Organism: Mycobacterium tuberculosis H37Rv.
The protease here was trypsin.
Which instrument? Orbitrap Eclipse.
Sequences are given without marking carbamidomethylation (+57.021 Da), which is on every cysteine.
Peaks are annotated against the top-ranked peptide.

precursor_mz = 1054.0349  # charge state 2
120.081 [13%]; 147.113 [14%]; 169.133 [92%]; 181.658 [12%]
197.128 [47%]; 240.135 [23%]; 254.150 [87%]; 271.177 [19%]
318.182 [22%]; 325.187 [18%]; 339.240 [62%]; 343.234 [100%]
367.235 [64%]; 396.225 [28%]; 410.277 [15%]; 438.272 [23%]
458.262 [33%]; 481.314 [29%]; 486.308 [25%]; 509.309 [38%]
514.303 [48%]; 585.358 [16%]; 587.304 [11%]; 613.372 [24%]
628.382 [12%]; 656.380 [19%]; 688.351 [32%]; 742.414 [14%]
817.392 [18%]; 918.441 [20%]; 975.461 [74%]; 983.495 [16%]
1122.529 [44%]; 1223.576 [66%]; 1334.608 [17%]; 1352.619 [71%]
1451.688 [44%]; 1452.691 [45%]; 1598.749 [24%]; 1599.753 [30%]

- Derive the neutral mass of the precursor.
  Taking the proton mass 1.00728 off the m/z and then multiplying by 2 gives 2106.055 Da.

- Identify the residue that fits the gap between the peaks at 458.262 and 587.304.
  It works out to 129.042, which fits glutamate (E) (residue mass 129.043).

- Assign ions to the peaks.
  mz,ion
147.11,y1
343.23,y3
458.26,y4
587.30,y5
688.35,y6
817.39,y7
918.44,y8
975.46,y9
1122.53,y10
1223.58,y11
1352.62,y12
1451.69,y13
1598.75,y14
240.14,b3
396.23,b5
509.31,b6
656.38,b7
1334.61,y12-H2O
481.31,a6
628.38,a7
169.13,int. PV-CO
197.13,int. PV
254.15,int. PVG
318.18,int. GLF
325.19,int. APVG
367.24,int. PVGL
514.30,int. PVGLF
613.37,int. PVGLFV
120.08,imm(F)
1452.69,y13 isotope
1599.75,y14 isotope

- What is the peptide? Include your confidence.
  AAPVGLFVETFGTETEDPVK
Estimated probability: 99%

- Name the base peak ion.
  You are looking at y3 at m/z 343.234, which corresponds to the last 3 residues (PVK), charge 1+.